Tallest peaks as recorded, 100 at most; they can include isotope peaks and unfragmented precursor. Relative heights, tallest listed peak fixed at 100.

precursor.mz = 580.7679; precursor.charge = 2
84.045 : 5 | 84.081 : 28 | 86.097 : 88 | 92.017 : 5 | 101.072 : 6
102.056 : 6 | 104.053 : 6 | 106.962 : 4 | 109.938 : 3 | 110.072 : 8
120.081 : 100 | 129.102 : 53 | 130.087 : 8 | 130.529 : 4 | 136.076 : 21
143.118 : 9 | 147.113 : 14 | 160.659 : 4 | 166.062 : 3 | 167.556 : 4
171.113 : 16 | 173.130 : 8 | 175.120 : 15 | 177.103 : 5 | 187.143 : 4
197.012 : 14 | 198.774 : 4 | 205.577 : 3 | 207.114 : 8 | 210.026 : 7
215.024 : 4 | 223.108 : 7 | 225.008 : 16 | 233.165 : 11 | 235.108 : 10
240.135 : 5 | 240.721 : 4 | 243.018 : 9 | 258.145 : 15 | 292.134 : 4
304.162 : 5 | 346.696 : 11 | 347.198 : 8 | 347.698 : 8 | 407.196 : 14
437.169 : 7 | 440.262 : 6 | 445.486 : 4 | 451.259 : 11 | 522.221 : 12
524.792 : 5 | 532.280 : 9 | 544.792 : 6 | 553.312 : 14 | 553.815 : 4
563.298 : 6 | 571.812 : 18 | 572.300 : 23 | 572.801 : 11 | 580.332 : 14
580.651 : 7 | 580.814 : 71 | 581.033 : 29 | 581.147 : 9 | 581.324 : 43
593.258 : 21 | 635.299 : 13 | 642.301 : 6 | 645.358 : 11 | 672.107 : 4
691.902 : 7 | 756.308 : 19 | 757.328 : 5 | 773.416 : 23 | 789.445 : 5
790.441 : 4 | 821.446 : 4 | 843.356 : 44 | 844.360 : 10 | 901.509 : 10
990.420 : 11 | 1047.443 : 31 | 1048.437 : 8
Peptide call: LGFSYADMEK
Confidence in the match: 99%
Calculated mass: 1159.5220 Da; Precursor mass error: -0.6 ppm; Intensity explained: 48%; Bond coverage: 7 of 9; Residues whose order the peaks leave open: S4-Y5, M8-E9
Annotation: immonium E-H2O (84.045); immonium K-NH3 (84.081); immonium L/I (86.097); immonium E (102.056); immonium M (104.053); immonium F (120.081); y1-H2O+ (129.102); y1-NH3+ (130.087); immonium Y (136.076); a2+ (143.118); y1+ (147.113); b2+ (171.113); internal FS-CO (207.114); internal FS (235.108); y2-H2O+ (258.145); y3+ (407.196); internal SYAD (437.169); y4+ (522.221); y5+ (593.258); y7+ (843.356); y7+ isotope (844.360); y8+ (990.420); y9+ (1047.443); y9+ isotope (1048.437)

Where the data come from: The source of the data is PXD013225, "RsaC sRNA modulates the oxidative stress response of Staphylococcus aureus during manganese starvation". Sample origin: Staphylococcus aureus. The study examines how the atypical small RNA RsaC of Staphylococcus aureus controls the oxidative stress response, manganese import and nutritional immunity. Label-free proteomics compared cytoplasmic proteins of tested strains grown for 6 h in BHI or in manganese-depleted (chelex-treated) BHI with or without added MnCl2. Conditions of this sample: material: cytoplasmic proteins; method: label-free nanoLC-MS/MS. The proteins had been digested by trypsin.